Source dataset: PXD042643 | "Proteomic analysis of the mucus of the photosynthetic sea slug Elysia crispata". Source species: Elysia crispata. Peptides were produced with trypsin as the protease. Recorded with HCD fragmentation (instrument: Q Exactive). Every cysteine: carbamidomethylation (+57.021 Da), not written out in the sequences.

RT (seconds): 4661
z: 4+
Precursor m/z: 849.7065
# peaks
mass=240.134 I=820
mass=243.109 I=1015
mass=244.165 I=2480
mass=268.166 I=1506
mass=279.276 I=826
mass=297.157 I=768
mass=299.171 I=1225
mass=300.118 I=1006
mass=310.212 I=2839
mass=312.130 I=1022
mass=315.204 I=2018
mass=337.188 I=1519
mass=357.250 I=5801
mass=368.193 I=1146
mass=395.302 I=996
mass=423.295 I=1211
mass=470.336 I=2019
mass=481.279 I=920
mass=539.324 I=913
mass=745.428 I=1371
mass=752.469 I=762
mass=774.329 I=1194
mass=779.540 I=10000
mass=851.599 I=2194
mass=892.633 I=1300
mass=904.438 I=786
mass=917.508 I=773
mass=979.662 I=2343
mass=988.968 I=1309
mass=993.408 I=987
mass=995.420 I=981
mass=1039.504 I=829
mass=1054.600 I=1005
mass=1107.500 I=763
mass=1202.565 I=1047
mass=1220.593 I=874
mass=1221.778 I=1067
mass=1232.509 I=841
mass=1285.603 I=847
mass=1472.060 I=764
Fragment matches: 357.25 [y3 +PIK], 470.34 [y4 +L], 779.54 [y7 +PLV], 892.63 [y8 +I], 979.66 [y9 +S], 1221.78 [y11 +NQ], 988.97 [b17++], 240.13 [b2-H2O], 310.21 [int PLV]
Top hit: EKEYLQSQHFGCLLDAGVVNQSIPLVLPIK (prob. 0.60)